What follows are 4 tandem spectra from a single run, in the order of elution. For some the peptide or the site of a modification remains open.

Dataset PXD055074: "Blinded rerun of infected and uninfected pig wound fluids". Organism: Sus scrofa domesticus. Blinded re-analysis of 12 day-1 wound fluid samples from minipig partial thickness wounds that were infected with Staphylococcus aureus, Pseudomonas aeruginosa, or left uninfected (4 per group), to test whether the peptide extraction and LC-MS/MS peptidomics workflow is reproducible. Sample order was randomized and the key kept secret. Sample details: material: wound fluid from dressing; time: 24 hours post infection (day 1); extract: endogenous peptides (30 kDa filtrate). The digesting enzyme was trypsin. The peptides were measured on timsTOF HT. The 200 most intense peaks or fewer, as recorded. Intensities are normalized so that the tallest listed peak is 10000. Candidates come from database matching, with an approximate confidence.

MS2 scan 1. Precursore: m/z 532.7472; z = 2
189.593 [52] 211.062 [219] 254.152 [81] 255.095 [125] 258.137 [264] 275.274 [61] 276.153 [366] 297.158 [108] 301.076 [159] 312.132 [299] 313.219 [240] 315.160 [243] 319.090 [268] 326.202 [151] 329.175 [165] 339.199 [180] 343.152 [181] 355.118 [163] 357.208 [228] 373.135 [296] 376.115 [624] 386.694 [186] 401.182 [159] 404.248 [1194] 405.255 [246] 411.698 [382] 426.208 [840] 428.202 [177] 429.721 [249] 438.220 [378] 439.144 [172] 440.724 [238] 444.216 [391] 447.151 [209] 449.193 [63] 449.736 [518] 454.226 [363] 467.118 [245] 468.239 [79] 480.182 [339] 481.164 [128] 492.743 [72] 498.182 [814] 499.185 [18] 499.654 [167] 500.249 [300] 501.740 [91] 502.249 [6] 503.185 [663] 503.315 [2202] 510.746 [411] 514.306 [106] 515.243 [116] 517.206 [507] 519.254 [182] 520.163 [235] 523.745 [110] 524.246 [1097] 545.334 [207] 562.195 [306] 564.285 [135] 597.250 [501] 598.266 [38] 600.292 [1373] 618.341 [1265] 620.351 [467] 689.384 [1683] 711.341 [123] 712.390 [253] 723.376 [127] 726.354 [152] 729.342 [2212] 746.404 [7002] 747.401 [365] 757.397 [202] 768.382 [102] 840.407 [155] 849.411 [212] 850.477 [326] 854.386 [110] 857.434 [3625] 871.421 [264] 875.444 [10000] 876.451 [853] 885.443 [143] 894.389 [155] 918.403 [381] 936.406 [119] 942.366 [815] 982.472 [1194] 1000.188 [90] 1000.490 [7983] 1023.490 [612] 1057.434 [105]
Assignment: (ac)-M(ox)EGADVKEK
P(correct): 99%
Calculated monoisotopic mass: 1063.4856 Da
Precursor mass error: -5.4 ppm
Bonds covered: 7 of 8
Protein match: Large ribosomal subunit protein uL30 (A8YQT9)
Location: 1-9
Observed mass: 1063.480 Da
Marked peaks: 255.095 (b2-CH4SO) | 276.153 (y2) | 319.090 (b2) | 339.199 (internal-VKE-H2O) | 357.208 (internal-VKE) | 373.135 (internal-EGAD) | 376.115 (b3) | 404.248 (y3) | 405.255 (y3 13C) | 438.220 (y8^2) | 447.151 (b4) | 498.182 (b5-CH4SO) | 499.185 (b5-CH4SO 13C) | 503.315 (y4) | 523.745 (prec-H2O^2) | 597.250 (b6-CH4SO) | 618.341 (y5) | 689.384 (y6) | 746.404 (y7) | 747.401 (y7 13C) | 854.386 (b8-CH4SO) | 857.434 (y8-H2O) | 875.444 (y8) | 876.451 (y8 13C)

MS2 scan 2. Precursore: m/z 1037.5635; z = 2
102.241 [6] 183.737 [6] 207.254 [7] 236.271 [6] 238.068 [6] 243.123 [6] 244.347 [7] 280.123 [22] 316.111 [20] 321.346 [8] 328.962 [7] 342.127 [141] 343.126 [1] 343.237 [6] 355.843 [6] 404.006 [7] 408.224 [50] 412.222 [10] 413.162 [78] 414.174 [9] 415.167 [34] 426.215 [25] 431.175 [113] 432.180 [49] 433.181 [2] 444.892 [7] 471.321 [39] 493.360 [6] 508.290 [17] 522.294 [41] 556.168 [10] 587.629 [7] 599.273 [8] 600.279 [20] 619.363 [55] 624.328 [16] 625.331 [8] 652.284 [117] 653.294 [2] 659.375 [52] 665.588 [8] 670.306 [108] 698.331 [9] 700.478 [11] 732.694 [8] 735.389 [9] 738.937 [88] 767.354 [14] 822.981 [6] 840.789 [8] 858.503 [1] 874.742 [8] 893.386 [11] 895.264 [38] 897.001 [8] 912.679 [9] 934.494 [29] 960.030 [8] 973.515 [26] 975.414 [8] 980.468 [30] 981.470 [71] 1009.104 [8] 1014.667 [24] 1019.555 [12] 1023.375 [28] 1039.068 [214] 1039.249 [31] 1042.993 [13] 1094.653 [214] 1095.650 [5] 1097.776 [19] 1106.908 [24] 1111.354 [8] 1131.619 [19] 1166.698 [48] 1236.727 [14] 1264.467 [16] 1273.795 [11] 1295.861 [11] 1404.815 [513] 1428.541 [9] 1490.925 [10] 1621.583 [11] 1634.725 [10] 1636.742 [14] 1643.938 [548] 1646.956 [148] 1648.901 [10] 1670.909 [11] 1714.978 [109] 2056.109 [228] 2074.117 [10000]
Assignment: (ac)-SETAPAAPAAAPPAEKTPVKK
P(correct): 60%
Observed mass: 2073.112 Da
Marked peaks: 342.127 (b3-H2O) | 413.162 (b4-H2O) | 431.175 (b4) | 432.180 (b4 13C) | 433.181 (b4 13C2) | 670.306 (b7) | 767.354 (b8) | 980.468 (b11) | 1094.653 (y10) | 1095.650 (y10 13C) | 1236.727 (y12) | 1404.815 (y14) | 1643.938 (y17) | 1714.978 (y18) | 2074.117 (prec)

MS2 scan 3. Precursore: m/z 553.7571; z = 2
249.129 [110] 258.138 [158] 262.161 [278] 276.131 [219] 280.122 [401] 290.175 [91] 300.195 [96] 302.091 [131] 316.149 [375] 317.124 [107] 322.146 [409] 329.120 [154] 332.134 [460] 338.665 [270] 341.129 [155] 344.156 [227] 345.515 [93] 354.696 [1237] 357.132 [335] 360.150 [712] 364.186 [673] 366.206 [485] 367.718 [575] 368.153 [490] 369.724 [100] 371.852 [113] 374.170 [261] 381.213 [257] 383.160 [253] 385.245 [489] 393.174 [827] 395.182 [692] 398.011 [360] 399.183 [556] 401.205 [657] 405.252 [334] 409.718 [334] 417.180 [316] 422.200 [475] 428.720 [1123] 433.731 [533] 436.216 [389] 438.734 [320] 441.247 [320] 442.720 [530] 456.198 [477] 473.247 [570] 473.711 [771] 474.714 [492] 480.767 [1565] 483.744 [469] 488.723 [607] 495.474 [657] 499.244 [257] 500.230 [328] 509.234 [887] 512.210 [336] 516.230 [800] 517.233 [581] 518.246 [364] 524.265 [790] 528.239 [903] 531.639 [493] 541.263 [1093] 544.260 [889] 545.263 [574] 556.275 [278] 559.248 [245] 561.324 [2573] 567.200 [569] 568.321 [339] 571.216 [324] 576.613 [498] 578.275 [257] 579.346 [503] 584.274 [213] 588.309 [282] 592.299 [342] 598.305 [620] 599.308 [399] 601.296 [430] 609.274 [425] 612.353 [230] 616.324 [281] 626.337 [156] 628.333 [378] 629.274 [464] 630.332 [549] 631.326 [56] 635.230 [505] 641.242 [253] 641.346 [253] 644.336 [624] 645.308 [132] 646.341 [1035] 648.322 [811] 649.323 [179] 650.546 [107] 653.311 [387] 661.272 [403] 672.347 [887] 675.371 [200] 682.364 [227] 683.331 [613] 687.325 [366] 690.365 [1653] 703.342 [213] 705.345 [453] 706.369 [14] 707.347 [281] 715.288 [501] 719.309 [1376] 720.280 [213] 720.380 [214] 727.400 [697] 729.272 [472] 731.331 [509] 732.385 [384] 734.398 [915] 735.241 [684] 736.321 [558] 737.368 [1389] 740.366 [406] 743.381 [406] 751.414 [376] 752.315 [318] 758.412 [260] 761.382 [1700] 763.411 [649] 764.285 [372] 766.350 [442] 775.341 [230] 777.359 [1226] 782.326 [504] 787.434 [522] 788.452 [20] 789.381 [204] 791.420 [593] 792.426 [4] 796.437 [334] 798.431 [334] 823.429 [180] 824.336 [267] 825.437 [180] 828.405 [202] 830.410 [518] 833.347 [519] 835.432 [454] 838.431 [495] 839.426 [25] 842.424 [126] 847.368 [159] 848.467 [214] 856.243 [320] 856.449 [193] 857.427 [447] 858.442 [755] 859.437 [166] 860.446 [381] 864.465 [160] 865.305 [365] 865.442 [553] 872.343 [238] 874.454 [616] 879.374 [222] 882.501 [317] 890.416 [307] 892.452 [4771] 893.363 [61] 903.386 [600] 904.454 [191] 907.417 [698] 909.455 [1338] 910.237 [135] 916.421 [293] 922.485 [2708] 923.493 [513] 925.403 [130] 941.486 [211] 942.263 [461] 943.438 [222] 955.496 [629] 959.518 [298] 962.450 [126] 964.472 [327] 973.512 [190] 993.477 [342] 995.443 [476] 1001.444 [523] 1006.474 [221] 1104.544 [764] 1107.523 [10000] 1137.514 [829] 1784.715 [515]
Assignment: unassigned
Observed mass: 1105.500 Da

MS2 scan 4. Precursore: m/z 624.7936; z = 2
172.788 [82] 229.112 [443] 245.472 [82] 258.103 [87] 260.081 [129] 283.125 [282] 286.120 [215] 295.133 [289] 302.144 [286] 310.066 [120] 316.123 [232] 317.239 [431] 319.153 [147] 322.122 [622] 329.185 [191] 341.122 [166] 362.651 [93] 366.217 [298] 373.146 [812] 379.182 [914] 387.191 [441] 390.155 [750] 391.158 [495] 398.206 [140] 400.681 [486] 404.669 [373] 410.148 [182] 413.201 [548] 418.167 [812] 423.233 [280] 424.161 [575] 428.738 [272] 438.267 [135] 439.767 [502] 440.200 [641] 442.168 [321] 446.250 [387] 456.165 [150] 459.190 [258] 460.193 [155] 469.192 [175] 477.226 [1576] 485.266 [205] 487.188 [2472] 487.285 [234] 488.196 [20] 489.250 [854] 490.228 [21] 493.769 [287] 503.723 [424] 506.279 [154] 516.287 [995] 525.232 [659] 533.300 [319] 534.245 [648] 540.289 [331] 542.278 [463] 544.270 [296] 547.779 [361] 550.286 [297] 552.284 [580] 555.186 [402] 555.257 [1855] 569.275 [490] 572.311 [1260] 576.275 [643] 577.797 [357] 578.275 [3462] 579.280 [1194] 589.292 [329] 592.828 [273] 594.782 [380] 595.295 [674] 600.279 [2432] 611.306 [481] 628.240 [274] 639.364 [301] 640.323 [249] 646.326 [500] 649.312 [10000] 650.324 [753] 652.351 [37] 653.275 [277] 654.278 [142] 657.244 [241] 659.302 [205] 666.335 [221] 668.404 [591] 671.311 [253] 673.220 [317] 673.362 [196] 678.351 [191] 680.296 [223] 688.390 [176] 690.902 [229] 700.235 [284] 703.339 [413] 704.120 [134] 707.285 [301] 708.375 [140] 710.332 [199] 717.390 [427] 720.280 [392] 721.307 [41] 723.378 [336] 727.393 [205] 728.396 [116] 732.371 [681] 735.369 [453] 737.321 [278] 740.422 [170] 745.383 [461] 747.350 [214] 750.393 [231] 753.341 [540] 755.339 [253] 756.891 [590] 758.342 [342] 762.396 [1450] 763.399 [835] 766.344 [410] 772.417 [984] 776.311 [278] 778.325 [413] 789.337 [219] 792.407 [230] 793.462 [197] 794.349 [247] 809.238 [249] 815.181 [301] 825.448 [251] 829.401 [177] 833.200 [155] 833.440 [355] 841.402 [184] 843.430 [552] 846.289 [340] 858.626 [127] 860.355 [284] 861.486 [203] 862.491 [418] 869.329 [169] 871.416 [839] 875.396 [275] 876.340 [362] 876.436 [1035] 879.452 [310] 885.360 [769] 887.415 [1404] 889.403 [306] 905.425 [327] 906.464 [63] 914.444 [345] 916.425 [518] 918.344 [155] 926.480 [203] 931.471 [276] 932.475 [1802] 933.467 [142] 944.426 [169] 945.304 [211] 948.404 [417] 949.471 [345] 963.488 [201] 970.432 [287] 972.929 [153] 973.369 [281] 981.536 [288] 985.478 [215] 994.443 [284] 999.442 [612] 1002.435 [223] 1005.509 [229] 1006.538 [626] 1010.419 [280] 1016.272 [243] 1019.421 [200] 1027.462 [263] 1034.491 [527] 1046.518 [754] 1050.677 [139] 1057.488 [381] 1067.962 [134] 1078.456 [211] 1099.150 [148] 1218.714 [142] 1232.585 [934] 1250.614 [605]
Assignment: (pyro)-QGFGNIATSADGK
P(correct): 99%
Calculated monoisotopic mass: 1247.5782 Da
Precursor mass error: -4.5 ppm
Bonds covered: 8 of 12
Observed mass: 1247.573 Da
Marked peaks: 316.123 (b3) | 319.153 (y3) | 373.146 (b4) | 477.226 (y5) | 487.188 (b5) | 488.196 (b5 13C) | 569.275 (y12^2) | 578.275 (y6) | 579.280 (y6 13C) | 600.279 (b6) | 649.312 (y7) | 671.311 (b7) | 755.339 (b8-NH3) | 762.396 (y8) | 763.399 (y8 13C) | 876.436 (y9) | 916.425 (y10-NH3) | 933.467 (y10)